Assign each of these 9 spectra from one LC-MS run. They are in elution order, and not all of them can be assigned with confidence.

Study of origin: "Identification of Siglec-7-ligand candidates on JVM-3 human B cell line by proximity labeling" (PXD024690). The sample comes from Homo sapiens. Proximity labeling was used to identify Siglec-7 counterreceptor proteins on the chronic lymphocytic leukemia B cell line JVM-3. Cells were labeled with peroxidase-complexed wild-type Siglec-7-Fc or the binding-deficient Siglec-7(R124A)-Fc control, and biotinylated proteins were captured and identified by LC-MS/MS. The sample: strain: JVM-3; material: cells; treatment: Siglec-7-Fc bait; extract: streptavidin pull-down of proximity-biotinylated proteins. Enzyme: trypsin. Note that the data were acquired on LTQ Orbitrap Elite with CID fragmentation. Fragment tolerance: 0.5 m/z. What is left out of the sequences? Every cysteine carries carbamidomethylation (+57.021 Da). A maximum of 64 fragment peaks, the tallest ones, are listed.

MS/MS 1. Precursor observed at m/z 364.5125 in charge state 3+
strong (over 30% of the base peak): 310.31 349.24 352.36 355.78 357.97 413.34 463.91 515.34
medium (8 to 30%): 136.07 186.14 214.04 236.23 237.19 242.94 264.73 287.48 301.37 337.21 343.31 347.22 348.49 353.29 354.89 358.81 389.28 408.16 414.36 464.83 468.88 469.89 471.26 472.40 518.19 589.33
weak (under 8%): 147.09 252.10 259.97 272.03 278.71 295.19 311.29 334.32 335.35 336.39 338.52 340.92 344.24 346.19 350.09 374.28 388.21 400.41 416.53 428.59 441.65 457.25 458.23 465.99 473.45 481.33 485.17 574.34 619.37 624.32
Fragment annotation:
147.09,y1
186.14,b2
252.10,b5++
295.19,y5++
343.31,b7-H2O++
352.36,b7++
388.21,b4
389.28,y3
518.19,y4
574.34,b6
589.33,y5
Proposed sequence: KGDSS(+27.99)AEELK (about even, 45%) or KGDS(+27.99)SAEELK (less likely, 25%) or (+27.99)-KGDSSAEELK (less likely, 15%)
The doubt is over which residue is modified.

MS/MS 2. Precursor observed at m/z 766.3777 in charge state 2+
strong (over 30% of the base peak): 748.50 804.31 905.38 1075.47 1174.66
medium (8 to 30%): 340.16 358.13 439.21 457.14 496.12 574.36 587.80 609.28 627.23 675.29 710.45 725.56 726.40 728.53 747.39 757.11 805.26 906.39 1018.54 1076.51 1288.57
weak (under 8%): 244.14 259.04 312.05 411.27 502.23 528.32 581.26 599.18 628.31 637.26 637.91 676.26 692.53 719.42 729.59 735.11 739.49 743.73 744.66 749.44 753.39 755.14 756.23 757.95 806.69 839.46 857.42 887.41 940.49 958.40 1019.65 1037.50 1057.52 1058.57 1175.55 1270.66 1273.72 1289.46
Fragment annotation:
244.14,y2
259.04,b2
340.16,b3-H2O
358.13,b3
439.21,b4-H2O
457.14,b4
496.12,b5-H2O
574.36,y5
587.80,y11++
609.28,b6-H2O
627.23,b6
637.26,y12++
675.29,y6
676.26,y6 isotope
710.45,b7-H2O
757.11,parent-H2O++
804.31,y7
805.26,y7 isotope
839.46,b8-H2O
857.42,b8
887.41,y8-H2O
905.38,y8
906.39,y8 isotope
940.49,b9-H2O
958.40,b9
1018.54,y9
1019.65,y9 isotope
1057.52,y10-H2O
1075.47,y10
1076.51,y10 isotope
1174.66,y11
1175.55,y11 isotope
1270.66,b12-H2O
1273.72,y12
1288.57,b12
1289.46,b12 isotope
Proposed sequence: EEVVGLTETS(+27.99)SQPK (about even, 45%) or EEVVGLTETSS(+27.99)QPK (about even, 40%)
The doubt is over which residue is modified.

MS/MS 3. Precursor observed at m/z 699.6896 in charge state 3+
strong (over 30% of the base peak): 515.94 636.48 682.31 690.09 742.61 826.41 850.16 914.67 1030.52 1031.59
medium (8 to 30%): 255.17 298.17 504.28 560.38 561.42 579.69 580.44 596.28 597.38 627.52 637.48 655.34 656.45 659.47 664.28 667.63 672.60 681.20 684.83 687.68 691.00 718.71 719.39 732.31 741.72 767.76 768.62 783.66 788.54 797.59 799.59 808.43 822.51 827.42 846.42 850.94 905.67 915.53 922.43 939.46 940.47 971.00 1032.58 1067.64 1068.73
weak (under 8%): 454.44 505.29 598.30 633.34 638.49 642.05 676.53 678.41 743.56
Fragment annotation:
504.28,y4
505.29,y4 isotope
515.94,y9++
633.34,y5
636.48,y11++
732.31,y6
742.61,y13++
788.54,b14-H2O++
797.59,b14++
799.59,y14++
808.43,b7-H2O
826.41,b7
827.42,b7 isotope
846.42,y7
850.16,y15++
914.67,y16++
922.43,b8-NH3
939.46,b8
940.47,b8 isotope
971.00,y17++
1030.52,y9
1031.59,y9 isotope
1067.64,b9
1068.73,b9 isotope
Proposed sequence: (+27.99)-KLETNPDIKPSNVEPMEK (about even, 55%) or K(+27.99)LETNPDIKPSNVEPMEK (less likely, 30%)
The doubt is over which residue is modified.

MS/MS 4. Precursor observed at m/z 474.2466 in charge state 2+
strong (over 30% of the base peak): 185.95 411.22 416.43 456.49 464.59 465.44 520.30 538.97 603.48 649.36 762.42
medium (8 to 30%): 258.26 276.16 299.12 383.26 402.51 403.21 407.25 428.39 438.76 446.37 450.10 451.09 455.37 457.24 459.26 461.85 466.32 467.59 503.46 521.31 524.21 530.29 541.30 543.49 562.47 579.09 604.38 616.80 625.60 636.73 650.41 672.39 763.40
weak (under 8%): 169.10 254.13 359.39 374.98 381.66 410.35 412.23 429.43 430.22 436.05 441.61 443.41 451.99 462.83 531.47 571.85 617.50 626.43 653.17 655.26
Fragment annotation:
169.10,b2-NH3
276.16,y2
299.12,b3
381.66,y6++
407.25,y3
410.35,b4-H2O
411.22,b4-NH3
412.23,b4-NH3 isotope
438.76,y7++
465.44,parent-H2O++
520.30,y4
521.31,y4 isotope
524.21,b5-NH3
541.30,b5
649.36,y5
650.41,y5 isotope
655.26,b6-NH3
672.39,b6
762.42,y6
763.40,y6 isotope
Proposed sequence: ANLEIMT(+27.99)K (highly likely, 90%)

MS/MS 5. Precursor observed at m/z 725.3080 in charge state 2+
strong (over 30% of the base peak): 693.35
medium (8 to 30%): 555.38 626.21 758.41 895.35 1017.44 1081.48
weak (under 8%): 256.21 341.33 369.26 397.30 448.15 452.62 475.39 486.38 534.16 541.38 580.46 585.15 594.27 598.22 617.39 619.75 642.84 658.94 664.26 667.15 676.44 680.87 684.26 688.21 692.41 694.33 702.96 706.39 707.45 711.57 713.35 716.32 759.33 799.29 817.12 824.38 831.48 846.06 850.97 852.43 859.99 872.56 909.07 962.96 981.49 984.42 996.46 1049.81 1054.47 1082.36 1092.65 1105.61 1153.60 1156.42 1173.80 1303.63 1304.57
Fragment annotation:
256.21,b3
369.26,b4
555.38,b5
598.22,y5
626.21,y10++
692.41,b6
716.32,parent-H2O++
758.41,y6
759.33,y6 isotope
824.38,a7
852.43,b7
895.35,y7
996.46,b9
1081.48,y8
1082.36,y8 isotope
1303.63,b11
1304.57,b11 isotope
Proposed sequence: (+27.99)-AVGIWHCGSCM(+15.99)K (highly likely, 85%)

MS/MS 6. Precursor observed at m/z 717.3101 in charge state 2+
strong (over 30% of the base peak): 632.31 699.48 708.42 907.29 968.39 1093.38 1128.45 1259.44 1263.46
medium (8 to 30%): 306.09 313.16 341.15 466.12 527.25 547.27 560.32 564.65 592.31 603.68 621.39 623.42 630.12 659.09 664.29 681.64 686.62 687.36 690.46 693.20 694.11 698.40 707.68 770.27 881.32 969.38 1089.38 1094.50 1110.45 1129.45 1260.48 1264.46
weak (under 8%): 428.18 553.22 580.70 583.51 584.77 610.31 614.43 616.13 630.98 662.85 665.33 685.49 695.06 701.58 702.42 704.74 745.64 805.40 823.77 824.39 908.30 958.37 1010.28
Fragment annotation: none
Proposed sequence: no peptide assigned

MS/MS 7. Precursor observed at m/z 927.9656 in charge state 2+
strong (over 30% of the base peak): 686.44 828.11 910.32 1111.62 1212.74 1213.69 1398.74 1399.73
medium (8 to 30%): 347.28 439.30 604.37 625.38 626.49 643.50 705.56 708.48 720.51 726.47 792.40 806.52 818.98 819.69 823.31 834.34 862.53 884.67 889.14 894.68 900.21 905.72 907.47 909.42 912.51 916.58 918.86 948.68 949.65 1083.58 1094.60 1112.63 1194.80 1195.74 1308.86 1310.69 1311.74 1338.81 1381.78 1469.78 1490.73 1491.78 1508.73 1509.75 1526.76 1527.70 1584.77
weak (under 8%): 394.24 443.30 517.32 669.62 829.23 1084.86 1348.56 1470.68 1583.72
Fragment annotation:
347.28,y3
439.30,b6-H2O
517.32,y5
604.37,y6
625.38,b7-H2O
626.49,b7-H2O isotope
643.50,b7
705.56,y7
726.47,b8-H2O or y13-H2O++
792.40,y15++
828.11,y16++
907.47,b9
918.86,parent-H2O++
948.68,y9
949.65,y9 isotope
1094.60,y10-NH3
1111.62,y10
1112.63,y10 isotope
1212.74,y11
1213.69,y11 isotope
1310.69,a13
1398.74,y12
1399.73,y12 isotope
1469.78,y13
1470.68,y13 isotope
1490.73,b15-H2O
1491.78,b15-NH3
1508.73,b15
1509.75,y14-NH3
1526.76,y14
1527.70,y14 isotope
1583.72,y15
Proposed sequence: TVAGGAWTYNT(+27.99)TSAVTVK (more likely than not, 65%) or TVAGGAWTYNTT(+27.99)SAVTVK (less likely, 15%) or TVAGGAWTYNTTS(+27.99)AVTVK (less likely, 5%)
The doubt is over which residue is modified.

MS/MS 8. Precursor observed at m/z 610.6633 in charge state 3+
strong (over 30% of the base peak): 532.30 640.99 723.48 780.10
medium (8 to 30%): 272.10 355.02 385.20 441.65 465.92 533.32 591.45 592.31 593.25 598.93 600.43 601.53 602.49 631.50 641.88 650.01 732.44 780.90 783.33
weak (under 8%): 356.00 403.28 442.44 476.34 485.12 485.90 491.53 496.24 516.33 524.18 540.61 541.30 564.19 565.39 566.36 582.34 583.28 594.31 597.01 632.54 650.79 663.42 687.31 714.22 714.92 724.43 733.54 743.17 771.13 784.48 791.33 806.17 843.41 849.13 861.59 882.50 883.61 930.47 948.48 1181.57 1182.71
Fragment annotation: none
Proposed sequence: no reliable match

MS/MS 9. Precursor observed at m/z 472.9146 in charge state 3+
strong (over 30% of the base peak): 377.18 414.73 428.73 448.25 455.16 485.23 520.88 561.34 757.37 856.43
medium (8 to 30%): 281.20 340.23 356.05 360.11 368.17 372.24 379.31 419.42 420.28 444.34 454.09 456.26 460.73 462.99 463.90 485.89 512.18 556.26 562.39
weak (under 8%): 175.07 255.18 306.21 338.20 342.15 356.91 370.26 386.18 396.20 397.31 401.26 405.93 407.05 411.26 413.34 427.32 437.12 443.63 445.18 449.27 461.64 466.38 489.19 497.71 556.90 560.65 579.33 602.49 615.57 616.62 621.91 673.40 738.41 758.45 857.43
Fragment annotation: none
Proposed sequence: no confident match